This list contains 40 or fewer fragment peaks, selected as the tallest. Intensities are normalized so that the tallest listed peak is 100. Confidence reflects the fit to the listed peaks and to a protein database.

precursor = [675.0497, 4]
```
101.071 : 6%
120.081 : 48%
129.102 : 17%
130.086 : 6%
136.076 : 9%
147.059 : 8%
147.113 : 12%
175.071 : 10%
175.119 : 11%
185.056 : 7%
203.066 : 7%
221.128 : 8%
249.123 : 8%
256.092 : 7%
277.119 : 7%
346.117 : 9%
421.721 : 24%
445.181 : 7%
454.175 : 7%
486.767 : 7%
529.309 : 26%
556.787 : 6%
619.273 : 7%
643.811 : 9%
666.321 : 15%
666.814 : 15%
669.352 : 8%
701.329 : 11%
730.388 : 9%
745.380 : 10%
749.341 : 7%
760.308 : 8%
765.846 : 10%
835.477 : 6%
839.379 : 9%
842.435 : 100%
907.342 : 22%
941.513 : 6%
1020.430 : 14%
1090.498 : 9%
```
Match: DSAQKDDM(+15.99)IFEDC(+71.04)GNVPSEPKER (90%)
Mods: oxidation on M8 and propionamide on C13; Chemical formula: C110H173N31O44S2; Precursor error: +0.1 ppm; Bond coverage: 12 of 22; Protein's organism: Mus musculus; Precursor neutral mass: 2696.170 Da; Order not fixed by the main ion series: D1-S2, A3-D7, G14-V16, S18-E19, P20-E22
Fragment matches: Imm-Q (101.071) | Imm-F (120.081) | a_2 (175.071) | y_1 (175.119) | b_2-18 (185.056) | b_2 (203.066) | internal FE-28 (249.123) | b_3-18 (256.092) | internal FE (277.119) | internal C(+71.04)GN (346.117) | y_7^2+ (421.721) | b_8^2+ (454.175) | y_4 (529.309) | y_10^2+ (556.787) | y_11^2+ (643.811) | y_12^2+ (701.329) | y_6 (745.380) | b_7 (760.308) | y_13^2+ (765.846) | y_14^2+ (839.379) | y_7 (842.435) | b_8 (907.342) | b_9 (1020.430)

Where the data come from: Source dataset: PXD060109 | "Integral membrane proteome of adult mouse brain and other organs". Organism: Mus musculus. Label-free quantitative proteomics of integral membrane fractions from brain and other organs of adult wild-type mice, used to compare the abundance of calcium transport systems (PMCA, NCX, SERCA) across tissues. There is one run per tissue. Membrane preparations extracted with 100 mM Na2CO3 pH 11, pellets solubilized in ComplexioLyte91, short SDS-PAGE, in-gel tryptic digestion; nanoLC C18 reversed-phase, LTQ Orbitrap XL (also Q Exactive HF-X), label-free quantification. The sample: genotype: wild type; material: intestine; extract: integral membrane fraction (carbonate-extracted); time: adult. enzyme=trypsin.